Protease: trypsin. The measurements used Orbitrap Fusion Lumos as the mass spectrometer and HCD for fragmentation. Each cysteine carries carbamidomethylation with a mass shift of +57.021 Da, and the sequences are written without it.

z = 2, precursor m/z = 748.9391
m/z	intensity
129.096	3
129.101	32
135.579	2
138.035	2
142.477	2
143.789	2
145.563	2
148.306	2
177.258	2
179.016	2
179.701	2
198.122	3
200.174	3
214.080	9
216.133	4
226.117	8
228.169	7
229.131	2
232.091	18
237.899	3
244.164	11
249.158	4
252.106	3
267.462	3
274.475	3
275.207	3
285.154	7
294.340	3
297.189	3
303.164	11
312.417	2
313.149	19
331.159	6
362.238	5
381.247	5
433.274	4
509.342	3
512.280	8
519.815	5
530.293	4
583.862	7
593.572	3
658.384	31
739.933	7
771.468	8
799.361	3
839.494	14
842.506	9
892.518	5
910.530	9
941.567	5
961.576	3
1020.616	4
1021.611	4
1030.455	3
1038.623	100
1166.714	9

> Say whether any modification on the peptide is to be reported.
No, none.

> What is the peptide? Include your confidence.
1) SGSVKPVALPQASKK | 99%

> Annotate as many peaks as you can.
[(275.207, "y2"), (362.238, "y3"), (433.274, "y4"), (658.384, "y6"), (771.468, "y7"), (842.506, "y8"), (941.567, "y9"), (1038.623, "y10"), (519.815, "y10 2+"), (1166.714, "y11"), (583.862, "y11 2+"), (232.091, "b3"), (331.159, "b4"), (839.494, "b9"), (129.101, "y1-H2O"), (1020.616, "y10-H2O"), (214.080, "b3-H2O"), (313.149, "b4-H2O"), (303.164, "a4"), (739.933, "precursor-H2O 2+"), (198.122, "internal-PQ-CO"), (200.174, "internal-VK-CO"), (216.133, "internal-SK"), (226.117, "internal-PQ"), (228.169, "internal-VK"), (381.247, "internal-PVAL"), (512.280, "internal-PQASK"), (1021.611, "y10-H2O isotope")]

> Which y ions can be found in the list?
y2, y3, y4, y6, y7, y8, y9, y10 and y11.

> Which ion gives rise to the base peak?
The signal at m/z 1038.623 corresponds to y10, namely the last 10 residues (PVALPQASKK), charge 1+.